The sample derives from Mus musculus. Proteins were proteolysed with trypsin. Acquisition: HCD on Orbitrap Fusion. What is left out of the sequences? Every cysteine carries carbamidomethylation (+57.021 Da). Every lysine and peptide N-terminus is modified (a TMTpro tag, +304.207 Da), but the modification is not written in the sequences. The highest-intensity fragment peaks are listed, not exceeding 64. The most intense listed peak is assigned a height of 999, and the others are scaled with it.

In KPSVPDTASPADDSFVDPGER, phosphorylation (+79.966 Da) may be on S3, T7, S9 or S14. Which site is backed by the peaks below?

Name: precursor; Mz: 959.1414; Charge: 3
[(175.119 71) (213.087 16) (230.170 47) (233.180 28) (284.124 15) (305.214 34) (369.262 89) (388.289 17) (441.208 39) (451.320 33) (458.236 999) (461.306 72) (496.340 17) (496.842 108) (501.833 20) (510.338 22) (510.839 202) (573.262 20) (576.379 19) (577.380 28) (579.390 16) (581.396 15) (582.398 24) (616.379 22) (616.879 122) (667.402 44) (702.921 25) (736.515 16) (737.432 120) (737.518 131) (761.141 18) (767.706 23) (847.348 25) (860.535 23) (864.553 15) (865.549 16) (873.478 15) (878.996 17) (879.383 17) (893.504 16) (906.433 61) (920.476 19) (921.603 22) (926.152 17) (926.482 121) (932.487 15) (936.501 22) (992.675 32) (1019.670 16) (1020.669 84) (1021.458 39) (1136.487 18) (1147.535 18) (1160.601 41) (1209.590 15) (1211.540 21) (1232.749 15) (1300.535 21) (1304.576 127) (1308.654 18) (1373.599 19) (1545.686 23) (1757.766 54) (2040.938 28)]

For b7^2+ at 667.402 and b8^2+ at 702.921, S9 gives a match and placement on T7 gives none. A fit to y8 at 906.433, y9 at 1021.458 and y12 at 1304.576 is obtained with S9 and not with S14. The ion evidence from b4^2+ at 510.839, b6^2+ at 616.879 and b4 at 1020.669 matches a modified S9 and not a modification on S3. With the modification at S9, the peptide reads KPSVPDTAS[+79.9663]PADDSFVDPGER.

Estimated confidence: 99%
Assignments:
y1 175.119
internal PD 213.087
internal PAD 284.124
whole tag 305.214
b1^2+ 369.262
y4-NH3 441.208
y4 458.236
b3^2+ 461.306
b4-H2O^2+ 501.833
b4^2+ 510.839
y5 573.262
b6^2+ 616.879
b7^2+ 667.402
b8^2+ 702.921
b9-H3PO4^2+ 737.432
b1 737.518
b12-H3PO4^2+ 878.996
y17-H3PO4^2+ 879.383
y8 906.433
b3 921.603
prec-H3PO4^3+ 926.482
b13-H3PO4^2+ 936.501
a4 992.675
b4 1020.669
y9 1021.458
y10 1136.487
b17-H3PO4^2+ 1160.601
b17^2+ 1209.590
b6 1232.749
y12 1304.576
y13-H3PO4 1373.599
y15-H3PO4 1545.686
y17-H3PO4 1757.766